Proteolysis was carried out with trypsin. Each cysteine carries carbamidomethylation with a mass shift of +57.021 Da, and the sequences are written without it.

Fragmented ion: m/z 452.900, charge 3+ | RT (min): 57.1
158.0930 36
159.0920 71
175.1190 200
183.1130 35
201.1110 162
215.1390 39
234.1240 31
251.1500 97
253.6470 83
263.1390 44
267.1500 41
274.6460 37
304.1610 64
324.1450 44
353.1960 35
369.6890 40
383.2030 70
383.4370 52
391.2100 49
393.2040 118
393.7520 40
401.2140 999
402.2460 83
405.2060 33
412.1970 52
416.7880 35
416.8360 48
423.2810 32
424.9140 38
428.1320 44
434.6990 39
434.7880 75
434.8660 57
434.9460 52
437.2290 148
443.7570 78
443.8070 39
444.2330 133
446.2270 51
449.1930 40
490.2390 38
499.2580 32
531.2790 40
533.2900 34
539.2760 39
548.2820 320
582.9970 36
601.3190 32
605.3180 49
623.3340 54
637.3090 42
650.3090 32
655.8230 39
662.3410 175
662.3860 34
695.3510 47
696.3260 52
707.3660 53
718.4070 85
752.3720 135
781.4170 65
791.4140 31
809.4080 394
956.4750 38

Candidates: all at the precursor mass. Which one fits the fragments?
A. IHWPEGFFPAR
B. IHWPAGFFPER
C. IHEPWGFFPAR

IHWPAGFFPER (B).

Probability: 99%
Identified fragments: 158.0930 (y1-NH3); 159.0920 (imm. W); 175.1190 (y1); 201.1110 (y3^2+); 251.1500 (b2); 274.6460 (y4^2+); 304.1610 (y2); 324.1450 (internal-HW); 383.2030 (y3-H2O); 401.2140 (y3); 405.2060 (b7^2+); 412.1970 (internal-WPAG); 437.2290 (b3); 548.2820 (y4); 605.3180 (b5); 662.3410 (b6); 695.3510 (y5); 752.3720 (y6); 781.4170 (a7); 809.4080 (b7); 956.4750 (b8)